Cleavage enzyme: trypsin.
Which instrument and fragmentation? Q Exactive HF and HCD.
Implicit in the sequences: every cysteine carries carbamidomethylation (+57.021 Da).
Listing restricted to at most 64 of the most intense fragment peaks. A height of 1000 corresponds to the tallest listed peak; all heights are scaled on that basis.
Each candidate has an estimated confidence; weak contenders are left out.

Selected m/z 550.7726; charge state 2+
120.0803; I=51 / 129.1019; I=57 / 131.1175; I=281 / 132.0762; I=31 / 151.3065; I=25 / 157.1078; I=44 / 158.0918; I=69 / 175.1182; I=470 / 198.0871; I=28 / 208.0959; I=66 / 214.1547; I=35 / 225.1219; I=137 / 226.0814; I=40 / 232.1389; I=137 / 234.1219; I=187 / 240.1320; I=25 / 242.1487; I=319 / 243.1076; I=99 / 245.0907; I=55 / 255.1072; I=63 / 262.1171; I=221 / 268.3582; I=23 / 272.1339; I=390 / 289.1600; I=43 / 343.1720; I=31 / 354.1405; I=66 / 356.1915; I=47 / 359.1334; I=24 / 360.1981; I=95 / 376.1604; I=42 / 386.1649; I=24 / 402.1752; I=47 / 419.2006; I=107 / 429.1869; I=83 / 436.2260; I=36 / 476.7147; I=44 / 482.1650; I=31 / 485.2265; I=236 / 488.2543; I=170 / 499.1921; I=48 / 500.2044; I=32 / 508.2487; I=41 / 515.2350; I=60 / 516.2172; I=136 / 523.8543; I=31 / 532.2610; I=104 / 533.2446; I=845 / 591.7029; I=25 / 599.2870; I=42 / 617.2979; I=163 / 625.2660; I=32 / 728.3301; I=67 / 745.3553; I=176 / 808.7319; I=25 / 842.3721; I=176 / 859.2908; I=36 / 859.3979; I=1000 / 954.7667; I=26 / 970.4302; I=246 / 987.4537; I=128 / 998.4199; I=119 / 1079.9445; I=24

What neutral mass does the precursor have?
1099.531 Da, calculated as (m/z − 1.00728) × 2.

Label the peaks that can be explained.
y1-H2O at 157.1078, y1-NH3 at 158.0918, y1 at 175.1182, a2 at 214.1547, b2-NH3 at 225.1219, y2 at 232.1389, b2 at 242.1487, internal QN at 243.1076, y3-NH3 at 343.1720, b3 at 356.1915, y3 at 360.1981, internal QEQ at 386.1649, y8-H2O++ at 485.2265, y4 at 488.2543, internal QNQE at 500.2044, y5-H2O at 599.2870, y5 at 617.2979, y6-NH3 at 728.3301, y6 at 745.3553, y7-NH3 at 842.3721, y7 at 859.3979, y8-NH3 at 970.4302, y8 at 987.4537

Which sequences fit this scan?
IQNQEQQGR
Estimated confidence: near certain

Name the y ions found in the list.
y1, y2, y3, y4, y5, y6, y7 and y8.